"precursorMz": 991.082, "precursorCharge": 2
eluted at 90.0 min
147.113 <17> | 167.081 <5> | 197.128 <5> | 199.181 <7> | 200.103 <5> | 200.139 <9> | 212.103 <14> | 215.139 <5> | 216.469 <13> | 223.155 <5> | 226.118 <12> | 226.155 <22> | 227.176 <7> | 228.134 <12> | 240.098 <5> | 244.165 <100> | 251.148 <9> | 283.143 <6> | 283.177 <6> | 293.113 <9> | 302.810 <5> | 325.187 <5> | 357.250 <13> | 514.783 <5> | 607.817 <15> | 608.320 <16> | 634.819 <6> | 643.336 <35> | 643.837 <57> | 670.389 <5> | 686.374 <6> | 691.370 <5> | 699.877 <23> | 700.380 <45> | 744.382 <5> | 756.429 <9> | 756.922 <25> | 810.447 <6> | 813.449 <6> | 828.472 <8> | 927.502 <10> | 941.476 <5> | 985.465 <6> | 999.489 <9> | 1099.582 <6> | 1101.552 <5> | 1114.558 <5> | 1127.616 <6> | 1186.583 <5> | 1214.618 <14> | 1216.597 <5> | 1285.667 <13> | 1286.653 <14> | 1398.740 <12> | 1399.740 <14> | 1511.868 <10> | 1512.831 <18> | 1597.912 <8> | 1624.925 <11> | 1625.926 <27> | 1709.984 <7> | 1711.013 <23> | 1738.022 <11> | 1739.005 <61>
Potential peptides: {"GRAQLGVQAFADALLIIPK": "firm"}
Matched intensity: 40%
Cleavages seen: 10 of 18
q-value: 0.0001
Protein: T-complex protein 1 subunit zeta (Cct6a, P80317)
Precursor neutral mass: 1980.149 Da
Ions assigned: 147.113 -> y1 | 226.155 -> y2-18 | 244.165 -> y2 | 357.250 -> y3 | 514.783 -> b10^2 | 607.817 -> b12^2 | 608.320 -> b12^2 iso1 | 634.819 -> b13-17^2 | 643.336 -> b13^2 | 691.370 -> b14-17^2 | 699.877 -> b14^2 | 756.429 -> b15^2 | 810.447 -> b8 | 1099.582 -> b11 | 1214.618 -> b12 | 1285.667 -> b13 | 1398.740 -> b14 | 1399.740 -> b14 iso1 | 1624.925 -> b16 | 1738.022 -> b17

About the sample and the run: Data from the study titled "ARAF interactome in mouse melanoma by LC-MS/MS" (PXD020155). Sample origin: Mus musculus. Conditions of this sample: strain: NRAS-mutated mouse melanoma cells; material: cultured melanoma cells; medium: HAM F-12 with 10% fetal bovine serum; extract: anti-ARAF immunoprecipitation, on-bead tryptic digest. Enzymatic digestion was performed using trypsin. The instrument was Q Exactive HF-X, and the fragmentation method was HCD.